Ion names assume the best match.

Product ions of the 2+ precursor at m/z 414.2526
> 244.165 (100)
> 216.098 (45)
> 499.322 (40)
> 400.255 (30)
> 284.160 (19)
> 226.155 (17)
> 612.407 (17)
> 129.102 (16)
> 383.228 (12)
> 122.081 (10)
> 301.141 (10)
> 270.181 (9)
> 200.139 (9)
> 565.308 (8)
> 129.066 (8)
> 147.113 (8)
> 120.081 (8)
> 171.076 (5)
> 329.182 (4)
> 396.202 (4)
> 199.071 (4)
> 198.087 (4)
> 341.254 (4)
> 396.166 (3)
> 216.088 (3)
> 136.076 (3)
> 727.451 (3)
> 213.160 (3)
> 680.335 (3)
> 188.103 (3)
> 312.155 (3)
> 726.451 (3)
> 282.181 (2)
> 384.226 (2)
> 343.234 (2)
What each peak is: 147.11 y1; 244.17 y2; 343.23 y3; 400.26 y4; 499.32 y5; 612.41 y6; 726.45 y7; 216.10 b2; 329.18 b3; 129.10 y1-H2O; 226.16 y2-H2O; 383.23 y4-NH3; 198.09 b2-H2O; 199.07 b2-NH3; 312.16 b3-NH3; 188.10 a2; 213.16 internal IV; 270.18 internal IVG; 384.23 internal NIVG
Assignment: TNIVGVPK
How sure: 99%
Alternative assignments: n/a
Error: -0.7 ppm
Bonds covered: 7 of 7
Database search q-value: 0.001
From protein: Pyrophosphate--fructose 6-phosphate 1-phosphotransferase (SS50377_14240, V6LN73)
Position in protein: 192-199
Taxon: Spironucleus salmonicida
Order taken from the database: none

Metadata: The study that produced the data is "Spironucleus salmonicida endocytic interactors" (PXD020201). Sample source (organism): Spironucleus salmonicida. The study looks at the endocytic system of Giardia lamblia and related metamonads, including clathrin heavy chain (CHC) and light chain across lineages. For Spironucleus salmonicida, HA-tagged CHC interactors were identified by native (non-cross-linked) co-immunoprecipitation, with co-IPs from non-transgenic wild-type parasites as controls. Native anti-HA co-immunoprecipitation from wild-type and HA-CHC transgenic S. salmonicida trophozoites without cross-linking; SDS-PAGE, Instant blue staining, in-gel trypsin digestion; label-free LC-MS/MS on Orbitrap Fusion Lumos; Scaffold spectral-count filtering. Recorded for this sample: extract: native anti-HA co-immunoprecipitation eluate. Cleavage enzyme: trypsin. The spectra were recorded on Orbitrap Fusion Lumos.